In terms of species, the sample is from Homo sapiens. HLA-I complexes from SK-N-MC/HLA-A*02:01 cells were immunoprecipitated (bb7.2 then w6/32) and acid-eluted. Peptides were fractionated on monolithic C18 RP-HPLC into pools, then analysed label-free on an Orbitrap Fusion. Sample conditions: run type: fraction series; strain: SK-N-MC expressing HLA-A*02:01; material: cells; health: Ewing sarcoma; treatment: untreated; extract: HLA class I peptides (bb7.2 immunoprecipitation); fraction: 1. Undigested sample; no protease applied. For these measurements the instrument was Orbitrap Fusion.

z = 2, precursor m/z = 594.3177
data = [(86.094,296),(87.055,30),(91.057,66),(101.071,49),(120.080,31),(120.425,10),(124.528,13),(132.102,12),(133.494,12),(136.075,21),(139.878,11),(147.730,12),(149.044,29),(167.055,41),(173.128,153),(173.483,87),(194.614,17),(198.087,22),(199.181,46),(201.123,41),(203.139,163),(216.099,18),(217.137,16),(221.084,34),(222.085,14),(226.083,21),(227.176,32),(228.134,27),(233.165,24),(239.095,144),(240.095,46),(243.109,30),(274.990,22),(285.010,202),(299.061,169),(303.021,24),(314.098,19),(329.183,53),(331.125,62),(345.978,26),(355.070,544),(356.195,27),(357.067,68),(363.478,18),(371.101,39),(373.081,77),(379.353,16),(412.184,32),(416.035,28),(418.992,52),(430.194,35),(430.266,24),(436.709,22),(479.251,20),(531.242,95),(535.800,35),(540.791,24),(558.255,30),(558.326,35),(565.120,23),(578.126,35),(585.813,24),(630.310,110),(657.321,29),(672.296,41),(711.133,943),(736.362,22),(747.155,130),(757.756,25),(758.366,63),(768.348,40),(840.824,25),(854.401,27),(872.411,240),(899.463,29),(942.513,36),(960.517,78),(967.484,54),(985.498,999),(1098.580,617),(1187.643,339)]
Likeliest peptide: SIQSDVQNLLA (confidence 99%)
Calculated monoisotopic mass: 1186.6194 Da; Intensity explained: 46%; Backbone bonds with an ion: 8 of 10; Species: Homo sapiens; Neutral mass: 1186.621 Da
Interpreted peaks: y2 +LA (203.139), y4 +NL (430.266), y5 +Q (558.326), b2 +SI (201.123), b3 +Q (329.183), b5 +SD (531.242), b6 +V (630.310), b7 +Q (758.366), b8 +N (872.411), b9 +L (985.498), b10 +L (1098.580), b8-H2O (854.401), b9-H2O (967.484), a2 (173.128), internal QS-H2O (198.087), internal LL-CO (199.181), internal QS (216.099), internal LL (227.176), internal VQ (228.134), internal QN (243.109), internal QSD (331.125), internal QNL (356.195), internal QSDV (430.194), imm(L/I) (86.094), imm(N) (87.055), imm(Q) (101.071)